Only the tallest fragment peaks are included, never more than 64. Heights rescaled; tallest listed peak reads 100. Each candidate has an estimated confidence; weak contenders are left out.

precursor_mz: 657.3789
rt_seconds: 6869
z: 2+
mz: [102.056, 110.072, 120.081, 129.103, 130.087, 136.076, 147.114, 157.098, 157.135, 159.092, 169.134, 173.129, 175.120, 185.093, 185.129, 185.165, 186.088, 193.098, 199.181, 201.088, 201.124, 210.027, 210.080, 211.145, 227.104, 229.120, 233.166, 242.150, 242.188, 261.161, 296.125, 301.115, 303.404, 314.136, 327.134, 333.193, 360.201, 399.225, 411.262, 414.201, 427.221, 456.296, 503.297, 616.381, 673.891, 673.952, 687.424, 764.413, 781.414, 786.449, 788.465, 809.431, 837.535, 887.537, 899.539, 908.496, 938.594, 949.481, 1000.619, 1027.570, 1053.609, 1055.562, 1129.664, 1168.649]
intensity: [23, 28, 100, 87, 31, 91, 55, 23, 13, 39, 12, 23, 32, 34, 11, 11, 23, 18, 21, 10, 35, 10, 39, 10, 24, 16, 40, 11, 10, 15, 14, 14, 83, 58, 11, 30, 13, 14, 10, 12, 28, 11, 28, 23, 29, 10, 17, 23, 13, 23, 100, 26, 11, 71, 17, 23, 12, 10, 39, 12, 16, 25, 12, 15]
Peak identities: 175.120 = y1 +R, 503.297 = y5, 616.381 = y6 +L, 687.424 = y7 +A, 788.465 = y8 +T, 887.537 = y9 +V, 1000.619 = y10 +L, 1129.664 = y11 +E, 185.093 = b2 +SP, 314.136 = b3 +E, 427.221 = b4 +L, 296.125 = b3-H2O, 157.098 = a2, 399.225 = a4, 242.150 = IAG internal, 102.056 = Imm-E
Top hit: SPELVTALSIAGR, 99%
Elemental formula: C57H100N16O19
Calculated mass: 1312.7351 Da
Precursor mass error: +6.2 ppm
Backbone bonds with an ion: 8 of 12
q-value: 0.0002
Source protein: Aconitate hydratase, mitochondrial (mAcon1, Q9VIE8)
Protein's organism: Drosophila melanogaster
Precursor neutral mass: 1312.743 Da
Residues the ladder does not order: S1-P2, S9-G12

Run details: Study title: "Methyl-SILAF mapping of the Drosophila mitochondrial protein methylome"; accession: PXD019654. Sampled organism(s): Drosophila melanogaster. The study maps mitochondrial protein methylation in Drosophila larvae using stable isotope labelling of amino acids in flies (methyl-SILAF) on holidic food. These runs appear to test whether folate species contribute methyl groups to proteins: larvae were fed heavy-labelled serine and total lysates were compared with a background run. For digestion, trypsin was used. Frag. method: HCD.